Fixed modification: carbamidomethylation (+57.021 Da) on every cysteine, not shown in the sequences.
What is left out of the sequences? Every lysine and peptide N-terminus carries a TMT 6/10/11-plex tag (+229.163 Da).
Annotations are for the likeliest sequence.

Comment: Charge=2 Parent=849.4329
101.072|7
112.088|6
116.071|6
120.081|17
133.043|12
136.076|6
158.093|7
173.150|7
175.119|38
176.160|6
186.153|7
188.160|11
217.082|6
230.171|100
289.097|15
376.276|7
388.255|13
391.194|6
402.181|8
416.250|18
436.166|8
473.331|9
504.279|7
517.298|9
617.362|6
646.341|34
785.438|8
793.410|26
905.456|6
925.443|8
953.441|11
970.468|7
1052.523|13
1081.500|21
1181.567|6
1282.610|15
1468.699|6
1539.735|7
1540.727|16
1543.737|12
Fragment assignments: y1 (175.12) | y3 (391.19) | y4 (504.28) | y5 (617.36) | y7 (905.46) | y8 (1052.52) | y9 (1181.57) | y10 (1282.61) | b1 (416.25) | b2 (517.30) | b3 (646.34) | b4 (793.41) | b5 (953.44) | b6 (1081.50) | y1-NH3 (158.09) | a1 (388.26) | a5 (925.44) | internal SE (217.08) | internal CQ (289.10) | internal CQL (402.18) | internal FCQ (436.17) | Imm-Q (101.07) | Imm-R-NH3 (112.09) | Imm-F (120.08) | Imm-C(cam) (133.04) | intact tag (230.17)
Potential peptides:
- WTEFCQLLSER	0.99
Modifications: only the fixed ones
Formula: C73[13C]4H117N18[15N]O22S
Calculated mass: 1696.8446 Da
Error: +3.9 ppm
Matched intensity: 79%
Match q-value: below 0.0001
Protein: Dystrophin (Dmd, P11531)
Residues: 814-824
Taxon: Mus musculus
Residues the ladder does not order: S9-E10

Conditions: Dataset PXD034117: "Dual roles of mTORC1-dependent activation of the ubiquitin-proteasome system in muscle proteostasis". The sample analysed here came from Mus musculus. Experimental condition: material: skeletal muscle. Protease: trypsin. The instrument was Q Exactive HF.